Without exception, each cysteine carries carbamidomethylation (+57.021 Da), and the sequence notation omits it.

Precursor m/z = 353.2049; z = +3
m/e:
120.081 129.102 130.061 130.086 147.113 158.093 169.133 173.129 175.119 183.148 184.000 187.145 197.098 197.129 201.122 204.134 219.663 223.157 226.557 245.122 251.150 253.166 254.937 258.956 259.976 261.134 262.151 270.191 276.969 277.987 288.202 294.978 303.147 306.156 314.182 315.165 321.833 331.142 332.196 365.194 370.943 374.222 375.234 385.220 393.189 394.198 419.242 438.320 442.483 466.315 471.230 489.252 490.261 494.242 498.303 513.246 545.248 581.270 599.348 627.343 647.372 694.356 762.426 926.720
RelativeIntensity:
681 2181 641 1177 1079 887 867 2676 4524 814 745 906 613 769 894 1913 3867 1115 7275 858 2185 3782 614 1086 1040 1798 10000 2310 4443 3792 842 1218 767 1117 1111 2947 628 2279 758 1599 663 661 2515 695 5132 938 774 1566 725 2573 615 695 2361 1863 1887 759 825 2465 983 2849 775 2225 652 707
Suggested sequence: LRIDEVQGK
Estimated confidence: high, 99%
Not ruled out: none
PTMs: none
Elemental formula: C45H80N14O15
Monoisotopic mass: 1056.5928 Da
Matched intensity: 20%
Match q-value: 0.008
Measured neutral mass: 1056.593 Da
Residues the ladder does not order: L1-R2, I3-D4
Peak identities: 129.102 y1-H2O, 130.086 y1-NH3, 147.113 y1, 204.134 y2, 253.166 b2-NH3, 270.191 b2, 314.182 b5++, 315.165 y3-NH3, 332.196 y3, 498.303 b4, 599.348 a5, 627.343 b5

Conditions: organism=Fomitopsis pinicola. Enzyme: trypsin. MS used: Orbitrap Exploris 480.